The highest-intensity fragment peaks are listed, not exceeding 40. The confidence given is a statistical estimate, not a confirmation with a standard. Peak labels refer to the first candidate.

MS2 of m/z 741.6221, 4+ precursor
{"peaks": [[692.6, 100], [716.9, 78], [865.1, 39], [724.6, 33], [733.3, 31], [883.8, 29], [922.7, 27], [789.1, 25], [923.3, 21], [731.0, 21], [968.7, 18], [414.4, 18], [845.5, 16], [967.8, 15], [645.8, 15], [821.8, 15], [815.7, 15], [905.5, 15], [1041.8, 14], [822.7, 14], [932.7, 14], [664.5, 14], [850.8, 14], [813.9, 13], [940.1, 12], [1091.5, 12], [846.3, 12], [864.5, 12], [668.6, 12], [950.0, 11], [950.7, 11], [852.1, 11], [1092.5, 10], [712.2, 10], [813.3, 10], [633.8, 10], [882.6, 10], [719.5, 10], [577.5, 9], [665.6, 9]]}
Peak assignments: 414.4 (y4); 664.5 (y6 +HI); 882.6 (y8 +FA); 883.8 (y16^2+); 789.1 (y22^3+); 668.6 (b13^2+); 712.2 (b14^2+ +S); 932.7 (b18^2+); 1041.8 (b20^2+ +AF); 940.1 (b27^3+); 922.7 (b10 or y26^3+)
Best match: TPC[Propionamide]GAVGHGALYHSQSPEAFFAHIPGIK
ID confidence: low
Observed mass: 2962.459 Da

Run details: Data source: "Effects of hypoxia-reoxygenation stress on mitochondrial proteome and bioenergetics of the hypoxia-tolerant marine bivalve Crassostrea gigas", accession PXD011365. This one is from Magallana gigas. Conditions of this sample: material: gill mitochondria; extract: phosphoprotein-enriched mitochondrial proteins. Enzyme: trypsin. Fragments were measured at unit resolution, so match them within 0.5 m/z.